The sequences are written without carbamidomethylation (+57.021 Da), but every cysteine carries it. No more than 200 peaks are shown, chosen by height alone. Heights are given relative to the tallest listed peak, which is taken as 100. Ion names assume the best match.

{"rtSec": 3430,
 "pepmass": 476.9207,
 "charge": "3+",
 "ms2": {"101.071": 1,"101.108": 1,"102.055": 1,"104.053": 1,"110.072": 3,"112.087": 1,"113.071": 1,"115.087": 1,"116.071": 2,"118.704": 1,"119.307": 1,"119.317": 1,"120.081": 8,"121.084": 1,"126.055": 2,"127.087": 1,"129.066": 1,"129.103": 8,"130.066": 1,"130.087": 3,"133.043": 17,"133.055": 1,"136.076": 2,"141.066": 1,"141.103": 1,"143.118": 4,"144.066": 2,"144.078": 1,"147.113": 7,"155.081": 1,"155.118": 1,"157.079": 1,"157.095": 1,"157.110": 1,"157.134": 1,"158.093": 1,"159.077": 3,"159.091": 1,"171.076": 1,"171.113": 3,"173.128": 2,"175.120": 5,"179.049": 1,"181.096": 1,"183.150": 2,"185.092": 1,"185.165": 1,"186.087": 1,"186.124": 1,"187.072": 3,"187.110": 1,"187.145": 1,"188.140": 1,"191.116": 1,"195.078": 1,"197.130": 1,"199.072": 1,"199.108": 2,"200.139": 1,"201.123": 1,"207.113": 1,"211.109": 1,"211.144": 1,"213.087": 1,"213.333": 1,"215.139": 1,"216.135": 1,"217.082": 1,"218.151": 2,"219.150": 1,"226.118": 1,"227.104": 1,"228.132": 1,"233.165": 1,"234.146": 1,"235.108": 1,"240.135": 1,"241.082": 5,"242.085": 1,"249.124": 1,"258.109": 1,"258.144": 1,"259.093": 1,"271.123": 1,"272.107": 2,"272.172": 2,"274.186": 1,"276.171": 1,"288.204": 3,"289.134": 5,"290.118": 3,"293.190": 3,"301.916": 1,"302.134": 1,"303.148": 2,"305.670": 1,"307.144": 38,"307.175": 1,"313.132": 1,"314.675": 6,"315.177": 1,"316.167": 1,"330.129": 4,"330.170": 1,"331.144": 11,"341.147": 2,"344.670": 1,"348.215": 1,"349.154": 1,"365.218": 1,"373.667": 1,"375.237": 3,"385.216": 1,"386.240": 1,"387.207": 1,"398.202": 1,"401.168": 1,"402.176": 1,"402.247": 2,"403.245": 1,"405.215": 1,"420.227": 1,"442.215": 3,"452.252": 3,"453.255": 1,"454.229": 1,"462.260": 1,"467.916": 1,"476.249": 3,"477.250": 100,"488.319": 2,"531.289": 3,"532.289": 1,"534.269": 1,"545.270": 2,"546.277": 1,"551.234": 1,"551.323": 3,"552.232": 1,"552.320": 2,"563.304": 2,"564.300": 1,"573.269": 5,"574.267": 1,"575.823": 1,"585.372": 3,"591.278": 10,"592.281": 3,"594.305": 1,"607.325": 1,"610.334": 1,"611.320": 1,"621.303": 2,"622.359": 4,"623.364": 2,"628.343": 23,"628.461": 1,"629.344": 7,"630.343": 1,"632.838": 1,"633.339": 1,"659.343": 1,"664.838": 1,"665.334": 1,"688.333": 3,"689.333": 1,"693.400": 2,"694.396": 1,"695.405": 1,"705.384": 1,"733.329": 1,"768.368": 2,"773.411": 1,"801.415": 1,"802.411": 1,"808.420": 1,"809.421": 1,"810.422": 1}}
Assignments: y1 +R at 175.12, y2 +I at 288.20, y3 +N at 402.25, y4 +E at 531.29, y5 +P at 628.34, y5^2+ at 314.68, b2 +KF at 276.17, b3 +E at 405.22, b5 +AD at 591.28, b6 +P at 688.33, b6^2+ at 344.67, b7 +L at 801.42, y1-18 at 157.11, y1-17 at 158.09, y3-17 at 385.22, y5-18 at 610.33, y5-17 at 611.32, y5-18^2+ at 305.67, b3-18 at 387.21, b5-18 at 573.27, a1 at 101.11, internal PEN at 341.15, internal LPEN at 454.23, immonium E at 102.06, immonium R-17 at 112.09, immonium F at 120.08, immonium F isotope at 121.08, y5^2+ isotope at 315.18, y4 isotope at 532.29, b5-18 isotope at 574.27, b5 isotope at 592.28, y5 isotope at 629.34, y5 2nd isotope at 630.34, b6 isotope at 689.33, b7 isotope at 802.41
First choice: KFEADPLPENIR (99%)
Modified residues: none | Formula: C64H101N17O20 | Error: -0.4 ppm | Bonds covered: 9 of 11 | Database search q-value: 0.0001 | Source protein: Phosphatidylinositol 4-kinase type 2-beta (PI4K2B, Q8TCG2) | Residues: 272-283 | Protein's organism: Homo sapiens | Measured neutral mass: 1427.740 Da | Residues whose order the peaks leave open: K1-F2, A4-D5

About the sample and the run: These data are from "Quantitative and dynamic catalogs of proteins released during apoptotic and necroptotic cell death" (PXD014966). Sample source (organism): Homo sapiens. Conditions of this sample: time: 7 h; method: label-free. Proteolysis was carried out with trypsin. Fragmentation mode: HCD.